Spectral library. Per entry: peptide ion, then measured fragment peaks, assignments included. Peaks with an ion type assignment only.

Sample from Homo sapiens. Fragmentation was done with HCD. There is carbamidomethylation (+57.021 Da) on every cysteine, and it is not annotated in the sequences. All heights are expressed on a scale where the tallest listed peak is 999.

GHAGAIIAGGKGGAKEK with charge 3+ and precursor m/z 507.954
110.071	97 = immonium H
129.102	744 = y1-H2O
130.086	85 = y1-NH3
147.112	214 = y1
167.092	340 = a2
186.124	76 = int(GK)
195.087	999 = b2
200.102	131 = int(AGA)
242.149	89 = int(GAI)
258.144	100 = y2-H2O
266.124	269 = b3
276.156	88 = y2
313.186	207 = int(AGAI)
323.145	55 = b4
387.725	61 = y8^2+
394.183	216 = b5
416.237	135 = y9^2+
451.755	156 = y10^2+
488.947	158 = y16^3+
564.840	60 = y12^2+
589.329	333 = y6
620.351	196 = b7
628.867	205 = y14^2+
664.388	424 = y15^2+
717.426	60 = y7
774.441	81 = y8
831.467	428 = y9
884.494	57 = y10-H2O
902.503	592 = y10
1015.583	210 = y11
Confidence in the match: 0.99

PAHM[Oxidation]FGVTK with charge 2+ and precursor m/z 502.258
110.072	999 = immonium H
120.081	98 = immonium F
129.103	680 = y1-H2O
130.087	418 = y1-NH3
141.103	373 = a2
147.114	555 = y1
169.098	242 = b2
230.151	234 = y2-H2O
248.162	676 = y2
306.158	279 = b3
386.213	958 = y7-CH4SO^2+
389.194	132 = b4-CH4SO
404.255	185 = y4
409.206	83 = y7-H2O^2+
418.213	533 = y7^2+
421.731	205 = y8-CH4SO^2+
453.193	135 = b4
453.731	194 = y8^2+
470.259	260 = precursor-CH4SO^2+
551.322	479 = y5
593.286	194 = b6-CH4SO
634.359	876 = y6-CH4SO
657.283	227 = b6
692.355	216 = b7-CH4SO
698.357	392 = y6
728.360	84 = a7
756.356	175 = b7
771.419	426 = y7-CH4SO
835.422	251 = y7
906.455	146 = y8
Confidence in the match: 0.99

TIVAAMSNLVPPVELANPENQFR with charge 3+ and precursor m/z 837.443
120.082	53 = immonium F
175.120	42 = y1
187.145	117 = a2
197.129	16 = b2-H2O
202.083	37 = int(SN)
215.140	114 = b2
242.151	18 = int(VAA)
243.136	16 = int(EL)
294.182	76 = int(VPP)
314.207	50 = b3
315.167	19 = int(SNL)
322.186	18 = y2
326.173	19 = int(PVE)
385.244	36 = b4
395.696	65 = y6^2+
414.236	17 = int(SNLV)
423.225	220 = int(PPVE)
438.272	43 = b5-H2O
456.283	52 = b5
536.310	100 = int(PPVEL)
564.291	56 = y4
569.315	31 = b6-H2O
587.323	20 = b6
607.346	92 = int(PPVELA)
656.343	18 = b7-H2O
747.376	49 = y13-NH3^2+
755.889	999 = y13^2+
773.364	30 = y6-NH3
788.401	43 = b8
790.388	488 = y6
883.479	68 = b9-H2O
901.485	203 = b9
904.429	233 = y7
975.468	139 = y8
983.534	51 = b10-NH3
1000.561	101 = b10
1088.544	80 = y9
1217.599	63 = y10
1413.715	50 = y12
1414.715	51 = y12 iso1
1493.749	19 = y13-NH3
1510.770	202 = y13
Confidence in the match: 0.99